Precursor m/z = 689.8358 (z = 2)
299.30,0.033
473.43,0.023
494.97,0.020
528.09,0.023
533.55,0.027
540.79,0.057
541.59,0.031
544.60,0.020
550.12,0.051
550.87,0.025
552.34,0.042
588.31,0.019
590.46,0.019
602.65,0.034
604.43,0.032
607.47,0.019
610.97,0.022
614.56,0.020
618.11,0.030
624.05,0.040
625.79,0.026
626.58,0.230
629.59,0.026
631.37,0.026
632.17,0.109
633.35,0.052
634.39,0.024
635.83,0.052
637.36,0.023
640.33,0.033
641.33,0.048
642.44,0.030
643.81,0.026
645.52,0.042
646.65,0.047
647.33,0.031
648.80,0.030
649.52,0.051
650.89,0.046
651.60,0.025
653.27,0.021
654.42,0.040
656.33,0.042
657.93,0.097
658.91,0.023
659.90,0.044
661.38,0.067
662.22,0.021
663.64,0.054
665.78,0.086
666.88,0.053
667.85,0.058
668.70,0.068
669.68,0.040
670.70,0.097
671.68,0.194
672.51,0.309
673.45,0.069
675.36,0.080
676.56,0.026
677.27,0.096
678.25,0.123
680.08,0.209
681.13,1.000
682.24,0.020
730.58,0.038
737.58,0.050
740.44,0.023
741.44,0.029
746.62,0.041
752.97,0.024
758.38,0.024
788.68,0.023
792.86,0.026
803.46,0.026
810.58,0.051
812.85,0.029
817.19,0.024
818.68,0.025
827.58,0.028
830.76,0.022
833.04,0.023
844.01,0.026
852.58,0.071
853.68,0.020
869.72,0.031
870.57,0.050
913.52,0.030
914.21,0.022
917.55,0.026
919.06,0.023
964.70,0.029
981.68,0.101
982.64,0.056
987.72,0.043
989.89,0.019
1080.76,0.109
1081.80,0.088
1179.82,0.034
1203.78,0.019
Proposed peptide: QAVVEDNAGNYAK - 95%
Elemental formula: C58H91N17O22; Calculated monoisotopic mass: 1377.6525 Da; Precursor error: +3.3 ppm; Backbone bonds with an ion: 6 of 12; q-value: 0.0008; Neutral mass: 1377.657 Da; Order not shown by the fragments: Q1-A2, N7-A8, G9-K13
Peak identities: 552.34 [y5], 737.58 [y7], 852.58 [y8], 981.68 [y9], 1080.76 [y10], 1179.82 [y11], 299.30 [b3], 827.58 [b8], 810.58 [b8-NH3], 681.13 [parent-H2O 2+], 853.68 [y8 isotope], 982.64 [y9 isotope], 1081.80 [y10 isotope]

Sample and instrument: organism=Selaginella moellendorffii. Recorded for this sample: run type: fraction series; material: green tissue; extract: native protein extract, size exclusion chromatography; fraction: SEC fraction 04. Digestion protease: trypsin. The data come from Orbitrap Fusion Lumos. Fragments were measured at unit resolution, so match them within 0.5 m/z.